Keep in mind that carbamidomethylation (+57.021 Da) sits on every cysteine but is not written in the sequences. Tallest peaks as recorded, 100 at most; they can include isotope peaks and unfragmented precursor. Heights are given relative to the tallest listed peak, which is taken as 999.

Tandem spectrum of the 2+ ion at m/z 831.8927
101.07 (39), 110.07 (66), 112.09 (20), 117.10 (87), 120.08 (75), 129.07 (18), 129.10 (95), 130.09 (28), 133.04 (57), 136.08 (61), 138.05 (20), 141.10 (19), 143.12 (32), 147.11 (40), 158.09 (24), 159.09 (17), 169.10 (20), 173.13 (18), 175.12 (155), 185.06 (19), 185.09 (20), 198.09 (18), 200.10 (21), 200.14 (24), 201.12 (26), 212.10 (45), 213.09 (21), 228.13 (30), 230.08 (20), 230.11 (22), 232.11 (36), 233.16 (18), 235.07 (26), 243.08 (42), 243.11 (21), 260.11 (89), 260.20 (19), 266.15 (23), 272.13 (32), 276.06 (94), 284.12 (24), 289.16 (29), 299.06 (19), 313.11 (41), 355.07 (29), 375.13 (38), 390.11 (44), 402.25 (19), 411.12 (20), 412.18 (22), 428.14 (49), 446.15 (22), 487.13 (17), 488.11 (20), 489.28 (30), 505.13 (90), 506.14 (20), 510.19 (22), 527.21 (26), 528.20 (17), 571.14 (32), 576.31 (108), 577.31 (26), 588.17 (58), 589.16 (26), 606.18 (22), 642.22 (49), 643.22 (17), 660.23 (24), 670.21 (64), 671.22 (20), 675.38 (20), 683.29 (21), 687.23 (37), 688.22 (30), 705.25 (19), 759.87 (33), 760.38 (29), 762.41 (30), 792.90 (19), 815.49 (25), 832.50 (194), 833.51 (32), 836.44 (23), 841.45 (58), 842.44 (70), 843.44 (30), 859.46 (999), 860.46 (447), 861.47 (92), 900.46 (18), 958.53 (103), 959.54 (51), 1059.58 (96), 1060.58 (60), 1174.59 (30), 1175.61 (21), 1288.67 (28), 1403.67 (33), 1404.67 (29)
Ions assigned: y1 at 175.12; y2 at 289.16; y3 at 402.25; y4 at 489.28; y5 at 576.31; y6 at 675.38; y7 at 762.41; y8 at 859.46; y9 at 958.53; y10 at 1059.58; y13 at 1403.67; b2 at 260.11; b3 at 375.13; b6 at 705.25; y1-NH3 at 158.09; y2-NH3 at 272.13; y8-H2O at 841.45; y8-NH3 at 842.44; b6-H2O at 687.23; b6-NH3 at 688.22; a2 at 232.11; TV-CO internal at 173.13; PS internal at 185.09; IN-CO internal at 200.14; TV internal at 201.12; IN internal at 228.13; DN internal at 230.08; CD internal at 276.06; CDN internal at 390.11; DNDT internal at 446.15; CDND internal at 505.13; imm(R-NH3) at 112.09; imm(C(cam)) at 133.04; CDND internal isotope at 506.14; y5 isotope at 577.31; y8-NH3 isotope at 843.44; y8 isotope at 860.46; y8 2nd isotope at 861.47; y9 isotope at 959.54; y10 isotope at 1060.58; y13 isotope at 1404.67
Interpretation: VCDNDTVPSVSSINR [confident, 99%]
Mods: only the fixed ones
Molecular formula: C66H111N21O27S
Calculated monoisotopic mass: 1661.7679 Da
Explained intensity: 62%
Cleavages seen: 12 of 14
Order taken from the database: V1-C2, N4-D5

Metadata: Material from Homo sapiens was analysed. Conditions of this sample: material: peripheral blood mononuclear cells; treatment: inflammatory stimulation; extract: nuclear proteins; method: Q Exactive LC-MS/MS. Cleaved with trypsin. The spectra were recorded with HCD fragmentation.